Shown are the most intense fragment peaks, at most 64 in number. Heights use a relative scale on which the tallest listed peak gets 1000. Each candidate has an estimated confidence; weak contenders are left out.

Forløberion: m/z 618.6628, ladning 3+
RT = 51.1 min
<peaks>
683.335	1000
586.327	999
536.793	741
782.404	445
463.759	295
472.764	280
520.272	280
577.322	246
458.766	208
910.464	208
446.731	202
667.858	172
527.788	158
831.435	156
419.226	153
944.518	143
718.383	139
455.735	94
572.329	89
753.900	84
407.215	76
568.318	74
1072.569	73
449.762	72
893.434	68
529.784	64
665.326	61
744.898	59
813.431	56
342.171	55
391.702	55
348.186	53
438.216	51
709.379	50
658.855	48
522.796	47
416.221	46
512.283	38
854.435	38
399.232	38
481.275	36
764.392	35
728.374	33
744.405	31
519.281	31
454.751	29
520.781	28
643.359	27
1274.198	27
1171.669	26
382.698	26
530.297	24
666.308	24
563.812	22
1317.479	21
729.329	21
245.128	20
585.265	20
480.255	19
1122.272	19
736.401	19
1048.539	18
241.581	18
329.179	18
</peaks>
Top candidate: LERPFTSIQVYTANSK
Probability correct: 99%
Precursor error: -0.9 ppm | Bond coverage: 11 of 15 | From protein: Serine-repeat antigen protein 6 (SERA6, Q9TY96) | Residues: 282-297 | Organism: Plasmodium falciparum | Observed mass: 1852.967 Da | Order taken from the database: L1-R3, P4-F5, N14-S15
Identified fragments: 245.128 -> int. PF; 342.171 -> y6++; 348.186 -> y3+; 382.698 -> y7-H2O++; 391.702 -> y7++; 399.232 -> b3+; 407.215 -> b7-H2O++; 416.221 -> b7++; 419.226 -> y4+; 446.731 -> y8-H2O++; 455.735 -> y8++; 463.759 -> b8-H2O++; 472.764 -> b8++; 512.283 -> y9++; 520.272 -> y5+; 527.788 -> b9-H2O++; 536.793 -> b9++; 577.322 -> b10-H2O++; 586.327 -> b10++; 643.359 -> b5+; 658.855 -> b11-H2O++; 665.326 -> y6-H2O+; 666.308 -> y6-NH3+; 667.858 -> b11++; 683.335 -> y6+; 709.379 -> b12-H2O++; 718.383 -> b12++; 728.374 -> y13++; 744.405 -> b6+; 744.898 -> b13-H2O++; 753.900 -> b13++; 764.392 -> y7-H2O+; 782.404 -> y7+; 813.431 -> b7-H2O+; 831.435 -> b7+; 854.435 -> b15++; 893.434 -> y8-NH3+; 910.464 -> y8+; 944.518 -> b8+; 1072.569 -> b9+

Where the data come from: Source species: Plasmodium falciparum 3D7. The sample: material: schizonts (in human erythrocytes); extract: anti-HA immunoprecipitate, SDS-PAGE gel band; fraction: gel band C. enzyme=trypsin. Spectra were recorded on Orbitrap Fusion Lumos using CID fragmentation.